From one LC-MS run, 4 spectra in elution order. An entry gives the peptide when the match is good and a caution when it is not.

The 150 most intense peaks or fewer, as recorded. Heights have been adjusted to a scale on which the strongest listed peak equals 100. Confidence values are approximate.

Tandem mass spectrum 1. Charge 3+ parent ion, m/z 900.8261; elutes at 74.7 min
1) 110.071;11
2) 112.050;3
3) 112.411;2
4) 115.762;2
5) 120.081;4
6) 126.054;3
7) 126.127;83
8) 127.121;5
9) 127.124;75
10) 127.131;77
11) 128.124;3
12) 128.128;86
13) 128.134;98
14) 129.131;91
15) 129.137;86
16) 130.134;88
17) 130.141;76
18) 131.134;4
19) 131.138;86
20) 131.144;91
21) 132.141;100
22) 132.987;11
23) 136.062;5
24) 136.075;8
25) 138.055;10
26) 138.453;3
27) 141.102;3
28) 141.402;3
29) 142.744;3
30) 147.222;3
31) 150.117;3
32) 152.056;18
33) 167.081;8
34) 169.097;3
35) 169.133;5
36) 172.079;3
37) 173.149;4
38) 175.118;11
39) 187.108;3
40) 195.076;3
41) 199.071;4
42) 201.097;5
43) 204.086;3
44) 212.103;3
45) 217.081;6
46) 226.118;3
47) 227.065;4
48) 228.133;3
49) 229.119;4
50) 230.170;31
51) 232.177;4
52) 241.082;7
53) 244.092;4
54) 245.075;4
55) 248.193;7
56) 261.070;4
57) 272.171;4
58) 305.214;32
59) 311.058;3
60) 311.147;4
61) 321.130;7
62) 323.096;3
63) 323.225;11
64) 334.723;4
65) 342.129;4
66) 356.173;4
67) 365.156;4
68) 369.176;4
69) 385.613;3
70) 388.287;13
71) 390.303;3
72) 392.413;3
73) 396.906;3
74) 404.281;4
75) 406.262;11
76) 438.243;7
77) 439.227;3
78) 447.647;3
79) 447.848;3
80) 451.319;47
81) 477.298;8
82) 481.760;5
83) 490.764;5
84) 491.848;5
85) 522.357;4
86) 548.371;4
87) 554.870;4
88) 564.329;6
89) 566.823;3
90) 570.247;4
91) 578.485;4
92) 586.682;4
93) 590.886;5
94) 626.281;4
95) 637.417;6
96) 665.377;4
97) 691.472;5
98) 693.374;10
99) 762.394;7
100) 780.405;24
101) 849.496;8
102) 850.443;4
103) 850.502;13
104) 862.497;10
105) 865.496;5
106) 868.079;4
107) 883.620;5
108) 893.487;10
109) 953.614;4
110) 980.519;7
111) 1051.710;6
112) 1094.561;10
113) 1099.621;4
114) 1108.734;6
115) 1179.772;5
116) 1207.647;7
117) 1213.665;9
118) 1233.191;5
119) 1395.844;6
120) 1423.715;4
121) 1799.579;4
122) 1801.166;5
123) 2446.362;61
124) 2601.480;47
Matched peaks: 451.319 (y1) | 883.620 (y2) | 491.848 (y3++) | 406.262 (b1) | 477.298 (b2) | 564.329 (b3) | 693.374 (b4) | 780.405 (b5) | 893.487 (b6) | 980.519 (b7) | 1094.561 (b8) | 1207.647 (b9) | 1423.715 (b11) | 1051.710 (y4-H3PO4) | 1108.734 (y5-H3PO4) | 554.870 (y5-H3PO4++) | 1179.772 (y6-H3PO4) | 1395.844 (y8-H3PO4) | 762.394 (b5-H2O) | 665.377 (a4) | 865.496 (a6) | 305.214 (cleaved tag) | 126.127 (reporter) | 127.121 (reporter) | 127.124 (reporter) | 127.131 (reporter) | 128.124 (reporter) | 128.128 (reporter) | 128.134 (reporter) | 129.131 (reporter) | 129.137 (reporter) | 130.134 (reporter) | 130.141 (reporter) | 131.134 (reporter) | 131.138 (reporter) | 131.144 (reporter) | 132.141 (reporter)
Peptide candidates:
1. (tmtpro)-TASESISNLSEAGS(ph)VK(tmtpro)K(tmtpro) (confident)
Monoisotopic mass: 2699.4564 Da
Matched intensity: 69%
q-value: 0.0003
Source protein: CAP-Gly domain-containing linker protein 1 (Clip1, Q922J3)

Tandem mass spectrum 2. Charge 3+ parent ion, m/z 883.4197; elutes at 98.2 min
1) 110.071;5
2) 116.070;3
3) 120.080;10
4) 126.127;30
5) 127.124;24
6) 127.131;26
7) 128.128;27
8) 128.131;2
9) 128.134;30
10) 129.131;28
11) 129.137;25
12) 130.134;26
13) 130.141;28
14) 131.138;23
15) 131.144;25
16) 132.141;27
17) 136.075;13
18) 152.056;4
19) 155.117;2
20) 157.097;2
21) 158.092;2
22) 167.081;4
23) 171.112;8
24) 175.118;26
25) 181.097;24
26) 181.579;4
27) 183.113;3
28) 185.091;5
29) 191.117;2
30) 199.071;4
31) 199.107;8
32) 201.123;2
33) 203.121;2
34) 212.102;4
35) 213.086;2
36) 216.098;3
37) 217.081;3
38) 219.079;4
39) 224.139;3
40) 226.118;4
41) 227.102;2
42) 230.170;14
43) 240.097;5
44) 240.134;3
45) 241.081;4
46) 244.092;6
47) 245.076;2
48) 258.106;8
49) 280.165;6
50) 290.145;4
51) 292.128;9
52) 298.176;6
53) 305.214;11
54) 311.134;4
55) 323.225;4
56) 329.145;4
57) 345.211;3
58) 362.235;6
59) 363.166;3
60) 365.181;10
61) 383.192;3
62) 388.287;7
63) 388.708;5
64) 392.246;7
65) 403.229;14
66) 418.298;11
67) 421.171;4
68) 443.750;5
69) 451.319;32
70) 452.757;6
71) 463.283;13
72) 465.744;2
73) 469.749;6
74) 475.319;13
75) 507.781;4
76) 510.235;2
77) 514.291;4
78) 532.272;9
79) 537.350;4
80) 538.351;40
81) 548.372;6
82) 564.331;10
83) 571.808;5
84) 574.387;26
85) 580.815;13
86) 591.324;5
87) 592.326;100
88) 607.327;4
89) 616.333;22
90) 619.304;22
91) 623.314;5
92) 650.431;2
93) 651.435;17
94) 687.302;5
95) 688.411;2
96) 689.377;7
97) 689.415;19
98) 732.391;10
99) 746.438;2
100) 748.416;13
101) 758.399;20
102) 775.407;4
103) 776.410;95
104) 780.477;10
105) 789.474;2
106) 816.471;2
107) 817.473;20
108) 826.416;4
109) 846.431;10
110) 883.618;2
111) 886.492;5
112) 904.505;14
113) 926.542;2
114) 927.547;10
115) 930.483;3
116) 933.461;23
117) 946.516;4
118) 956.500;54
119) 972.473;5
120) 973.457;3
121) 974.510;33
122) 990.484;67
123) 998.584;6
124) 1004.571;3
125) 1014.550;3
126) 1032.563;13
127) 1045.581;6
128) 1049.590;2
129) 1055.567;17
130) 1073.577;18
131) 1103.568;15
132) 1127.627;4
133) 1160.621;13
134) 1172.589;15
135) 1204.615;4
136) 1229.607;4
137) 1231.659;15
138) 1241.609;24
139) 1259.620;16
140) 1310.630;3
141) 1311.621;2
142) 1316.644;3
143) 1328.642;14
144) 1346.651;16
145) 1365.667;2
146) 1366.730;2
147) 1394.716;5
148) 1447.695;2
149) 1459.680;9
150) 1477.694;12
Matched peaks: 175.118 (y1) | 290.145 (y2) | 403.229 (y3) | 532.272 (y4) | 619.304 (y5) | 732.391 (y6) | 846.431 (y7) | 933.461 (y8) | 990.484 (y9) | 1103.568 (y10) | 392.246 (b1) | 463.283 (b2) | 592.326 (b3) | 689.377 (b4) | 776.410 (b5) | 974.510 (b7) | 1073.577 (b8) | 1204.615 (b9) | 158.092 (y1-NH3) | 972.473 (y9-H2O) | 973.457 (y9-NH3) | 1172.589 (y11-H3PO4) | 1259.620 (y12-H3PO4) | 1346.651 (y13-H3PO4) | 1477.694 (y14-H3PO4) | 758.399 (b5-H2O) | 956.500 (b7-H2O) | 1055.567 (b8-H2O) | 1447.695 (b12-H3PO4) | 564.331 (a3) | 748.416 (a5) | 946.516 (a7) | 1045.581 (a8) | 157.097 (int. PS-CO) | 167.081 (int. PS-H2O) | 171.112 (int. LG) | 181.097 (int. PT-H2O) | 183.113 (int. TV-H2O) | 185.091 (int. PS) | 199.071 (int. SE-H2O) | 199.107 (int. PT) | 201.123 (int. TV) | 217.081 (int. SE) | 219.079 (int. MS) | 227.102 (int. EP) | 280.165 (int. PTV-H2O) | 298.176 (int. PTV) | 383.192 (int. PSPT) | 305.214 (cleaved tag) | 126.127 (reporter) | 127.124 (reporter) | 127.131 (reporter) | 128.128 (reporter) | 128.131 (reporter) | 128.134 (reporter) | 129.131 (reporter) | 129.137 (reporter) | 130.134 (reporter) | 130.141 (reporter) | 131.138 (reporter) | 131.144 (reporter) | 132.141 (reporter)
Peptide candidates:
1. (tmtpro)-SAEPSPTVMSSS(ph)LGSNLSELDR (probable)
2. (tmtpro)-SAEPSPTVMSS(ph)SLGSNLSELDR (unlikely)
The doubt is over which residue is modified.
Monoisotopic mass: 2647.2373 Da
Matched intensity: 63%
Source protein: Paxillin (Pxn, Q8VI36)
Likely co-fragmented peptide: (tmtpro)-GIVDQSQQAYQEAFEISK(tmtpro)/3 at m/z 883.81, with 451.319 (y1) | 475.319 (b2) | 538.351 (y2) | 574.387 (b3) | 651.435 (y3) | 689.415 (b4) | 780.477 (y4) | 817.473 (b5) | 904.505 (b6) | 927.547 (y5) | 998.584 (y6) | 1032.563 (b7) | 1127.627 (y7) | 1160.621 (b8) | 1231.659 (b9) | 1394.716 (b10)

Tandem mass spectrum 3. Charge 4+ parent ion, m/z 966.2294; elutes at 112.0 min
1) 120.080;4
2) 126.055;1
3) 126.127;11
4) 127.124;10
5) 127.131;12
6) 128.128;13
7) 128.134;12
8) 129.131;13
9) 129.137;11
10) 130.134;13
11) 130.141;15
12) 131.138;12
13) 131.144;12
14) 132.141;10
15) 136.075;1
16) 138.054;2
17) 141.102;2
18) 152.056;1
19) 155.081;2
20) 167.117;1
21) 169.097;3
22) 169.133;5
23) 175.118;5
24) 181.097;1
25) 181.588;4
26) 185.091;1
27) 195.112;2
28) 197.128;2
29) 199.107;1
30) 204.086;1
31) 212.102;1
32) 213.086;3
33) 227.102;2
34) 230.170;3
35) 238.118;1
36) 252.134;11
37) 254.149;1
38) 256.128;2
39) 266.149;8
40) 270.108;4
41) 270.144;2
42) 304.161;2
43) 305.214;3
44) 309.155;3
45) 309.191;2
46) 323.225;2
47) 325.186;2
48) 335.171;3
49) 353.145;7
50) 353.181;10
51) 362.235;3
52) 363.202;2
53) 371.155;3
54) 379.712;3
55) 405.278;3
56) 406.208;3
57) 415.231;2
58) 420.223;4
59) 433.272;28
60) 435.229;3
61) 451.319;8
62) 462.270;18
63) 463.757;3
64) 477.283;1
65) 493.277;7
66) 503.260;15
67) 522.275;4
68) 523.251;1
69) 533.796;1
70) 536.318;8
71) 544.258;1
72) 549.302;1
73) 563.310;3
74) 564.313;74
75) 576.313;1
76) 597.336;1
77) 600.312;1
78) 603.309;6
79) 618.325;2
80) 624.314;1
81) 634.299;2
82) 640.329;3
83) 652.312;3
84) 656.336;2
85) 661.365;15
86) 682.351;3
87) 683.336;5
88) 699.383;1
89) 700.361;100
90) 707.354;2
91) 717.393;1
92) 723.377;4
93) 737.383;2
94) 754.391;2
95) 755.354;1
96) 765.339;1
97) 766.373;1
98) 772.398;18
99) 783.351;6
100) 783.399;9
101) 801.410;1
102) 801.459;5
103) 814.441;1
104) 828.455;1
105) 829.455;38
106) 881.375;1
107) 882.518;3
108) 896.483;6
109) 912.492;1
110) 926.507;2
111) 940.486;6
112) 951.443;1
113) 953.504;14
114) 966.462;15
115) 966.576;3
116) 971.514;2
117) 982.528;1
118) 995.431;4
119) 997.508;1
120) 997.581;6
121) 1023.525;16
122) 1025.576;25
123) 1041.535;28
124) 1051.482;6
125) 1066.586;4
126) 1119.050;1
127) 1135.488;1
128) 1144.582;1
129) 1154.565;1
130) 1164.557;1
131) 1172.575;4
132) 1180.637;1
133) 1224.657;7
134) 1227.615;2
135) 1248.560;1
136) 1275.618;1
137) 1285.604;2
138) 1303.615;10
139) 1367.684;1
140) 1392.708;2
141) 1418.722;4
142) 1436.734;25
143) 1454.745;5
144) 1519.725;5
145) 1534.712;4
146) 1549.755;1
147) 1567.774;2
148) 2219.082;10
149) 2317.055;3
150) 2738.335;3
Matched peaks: 175.118 (y1) | 304.161 (y2) | 603.309 (y5) | 700.361 (y6) | 881.375 (y7) | 1051.482 (y9) | 1164.557 (y10) | 1534.712 (y14) | 2317.055 (y22) | 362.235 (b1) | 433.272 (b2) | 564.313 (b3) | 661.365 (b4) | 829.455 (b6) | 926.507 (b7) | 1025.576 (b8) | 682.351 (y6-H2O) | 683.336 (y6-NH3) | 783.399 (y7-H3PO4) | 896.483 (y8-H3PO4) | 953.504 (y9-H3PO4) | 1066.586 (y10-H3PO4) | 533.796 (y10-H3PO4++) | 1224.657 (y12-H3PO4) | 1436.734 (y14-H3PO4) | 1567.774 (y15-H3PO4) | 2219.082 (y22-H3PO4) | 405.278 (a2) | 536.318 (a3) | 801.459 (a6) | 997.581 (a8) | 141.102 (int. PA-CO) | 155.081 (int. PG) | 167.117 (int. PP-CO) | 169.097 (int. PA) | 169.133 (int. PV-CO) | 181.097 (int. TP-H2O) | 185.091 (int. PD-CO) | 195.112 (int. PP) | 197.128 (int. PV) | 199.107 (int. TP) | 213.086 (int. PD) | 238.118 (int. PGT-H2O) | 252.134 (int. PPG) | 256.128 (int. PGT) | 266.149 (int. PPA) | 270.108 (int. PDG) | 270.144 (int. TPA) | 353.181 (int. PPGT) | 363.202 (int. PPAP) | 371.155 (int. PDGT) | 420.223 (int. PAPPG) | 462.270 (int. PPAPV) | 549.302 (int. PVPPGT) | 305.214 (cleaved tag) | 126.127 (reporter) | 127.124 (reporter) | 127.131 (reporter) | 128.128 (reporter) | 128.134 (reporter) | 129.131 (reporter) | 129.137 (reporter) | 130.134 (reporter) | 130.141 (reporter) | 131.138 (reporter) | 131.144 (reporter) | 132.141 (reporter)
Peptide candidates:
1. (tmtpro)-GAMPPAPVPPGTPAPPGPATMMPDGTLGLT(ph)PPTTER (confident)
Monoisotopic mass: 3860.8877 Da
Matched intensity: 70%
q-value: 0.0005
Source protein: Non-POU domain-containing octamer-binding protein (Nono, Q99K48)

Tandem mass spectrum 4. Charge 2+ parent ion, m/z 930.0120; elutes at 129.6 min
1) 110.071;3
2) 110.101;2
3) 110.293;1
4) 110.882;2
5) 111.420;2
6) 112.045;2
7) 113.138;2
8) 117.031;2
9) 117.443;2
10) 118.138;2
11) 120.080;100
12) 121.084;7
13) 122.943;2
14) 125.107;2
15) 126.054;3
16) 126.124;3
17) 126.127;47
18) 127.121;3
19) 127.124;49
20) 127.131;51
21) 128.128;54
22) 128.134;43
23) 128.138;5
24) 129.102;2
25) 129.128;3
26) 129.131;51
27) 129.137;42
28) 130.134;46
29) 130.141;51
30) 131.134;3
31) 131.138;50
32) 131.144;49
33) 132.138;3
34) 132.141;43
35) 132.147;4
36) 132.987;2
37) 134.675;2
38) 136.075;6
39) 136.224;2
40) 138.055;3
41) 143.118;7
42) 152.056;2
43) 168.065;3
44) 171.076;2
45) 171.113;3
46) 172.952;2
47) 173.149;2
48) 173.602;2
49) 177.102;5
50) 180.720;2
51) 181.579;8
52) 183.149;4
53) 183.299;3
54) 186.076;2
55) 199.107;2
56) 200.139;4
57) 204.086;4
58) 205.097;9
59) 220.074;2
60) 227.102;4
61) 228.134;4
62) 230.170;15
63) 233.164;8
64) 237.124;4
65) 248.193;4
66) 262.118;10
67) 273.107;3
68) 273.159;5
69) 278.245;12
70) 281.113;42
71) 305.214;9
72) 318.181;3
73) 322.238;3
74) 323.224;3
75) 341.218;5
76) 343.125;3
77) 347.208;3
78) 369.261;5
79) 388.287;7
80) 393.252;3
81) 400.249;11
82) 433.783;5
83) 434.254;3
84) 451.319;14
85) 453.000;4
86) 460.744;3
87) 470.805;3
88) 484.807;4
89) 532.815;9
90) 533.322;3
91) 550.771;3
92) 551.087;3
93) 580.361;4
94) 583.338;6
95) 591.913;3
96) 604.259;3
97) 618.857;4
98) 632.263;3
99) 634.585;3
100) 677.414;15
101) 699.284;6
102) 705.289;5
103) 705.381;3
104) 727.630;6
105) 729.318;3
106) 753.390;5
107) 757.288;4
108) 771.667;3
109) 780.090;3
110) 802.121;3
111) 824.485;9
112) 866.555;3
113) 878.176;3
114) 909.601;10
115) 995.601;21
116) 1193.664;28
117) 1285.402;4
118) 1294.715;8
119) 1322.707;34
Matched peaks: -
Peptide candidates: no peptide assigned

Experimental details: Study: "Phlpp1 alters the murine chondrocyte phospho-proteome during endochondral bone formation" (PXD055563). Sample organism: Mus musculus. The sample: material: chondrocytes; extract: phosphopeptide enriched (Fe-NTA); fraction: 12. The protein sample was treated with trypsin for digestion. Spectrometer: Orbitrap Fusion Lumos.